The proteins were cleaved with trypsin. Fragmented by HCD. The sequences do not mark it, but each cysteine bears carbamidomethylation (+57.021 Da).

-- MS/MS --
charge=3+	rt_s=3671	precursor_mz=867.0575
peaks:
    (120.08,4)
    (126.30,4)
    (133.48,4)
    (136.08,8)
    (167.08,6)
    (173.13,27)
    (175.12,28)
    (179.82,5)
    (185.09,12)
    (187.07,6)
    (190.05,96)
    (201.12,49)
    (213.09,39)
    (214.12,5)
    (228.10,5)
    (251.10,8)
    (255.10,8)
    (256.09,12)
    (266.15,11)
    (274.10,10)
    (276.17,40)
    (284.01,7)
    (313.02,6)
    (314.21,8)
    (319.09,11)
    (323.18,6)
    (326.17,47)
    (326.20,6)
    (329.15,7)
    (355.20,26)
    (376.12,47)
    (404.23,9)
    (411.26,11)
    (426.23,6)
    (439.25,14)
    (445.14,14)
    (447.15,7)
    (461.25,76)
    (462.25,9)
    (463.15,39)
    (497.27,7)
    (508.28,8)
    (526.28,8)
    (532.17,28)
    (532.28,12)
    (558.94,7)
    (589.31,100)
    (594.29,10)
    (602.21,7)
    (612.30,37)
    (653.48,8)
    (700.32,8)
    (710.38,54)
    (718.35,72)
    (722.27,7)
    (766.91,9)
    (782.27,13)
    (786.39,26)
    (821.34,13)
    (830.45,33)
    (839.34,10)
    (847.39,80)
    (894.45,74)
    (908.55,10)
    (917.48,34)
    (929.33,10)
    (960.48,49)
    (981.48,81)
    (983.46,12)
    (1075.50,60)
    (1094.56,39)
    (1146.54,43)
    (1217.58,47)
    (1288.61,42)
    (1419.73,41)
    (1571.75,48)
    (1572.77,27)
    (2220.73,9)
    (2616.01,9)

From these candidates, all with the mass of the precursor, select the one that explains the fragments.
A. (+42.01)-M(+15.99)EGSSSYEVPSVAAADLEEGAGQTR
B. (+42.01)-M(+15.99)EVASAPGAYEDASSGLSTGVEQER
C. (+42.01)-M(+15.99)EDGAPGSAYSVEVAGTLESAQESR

The answer is A, (+42.01)-M(+15.99)EGSSSYEVPSVAAADLEEGAGQTR. In terms of matched b and y ions, the counts are 20 for A, 4 for B and 3 for C.

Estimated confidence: 0.99
Peaks accounted for:
  175.12 y1
  276.17 y2
  404.23 y3
  461.25 y4
  532.28 y5
  589.31 y6
  718.35 y7
  847.39 y8
  960.48 y9
  1075.50 y10
  1146.54 y11
  1217.58 y12
  1288.61 y13
  1571.75 y16
  786.39 y16++
  190.05 b1
  319.09 b2
  376.12 b3
  463.15 b4
  929.33 b8
  700.32 y7-H2O
  255.10 b2-CH4SO
  445.14 b4-H2O
  532.17 b5-H2O
  782.27 b7-H2O
  167.08 internal PS-H2O
  185.09 internal PS
  187.07 internal EG
  214.12 internal AAA
  251.10 internal SY
  256.09 internal EGS-H2O
  274.10 internal EGS
  326.17 internal EVP
  329.15 internal AAAD
  355.20 internal PSVA
  426.23 internal PSVAA
  497.27 internal PSVAAA
  136.08 imm. Y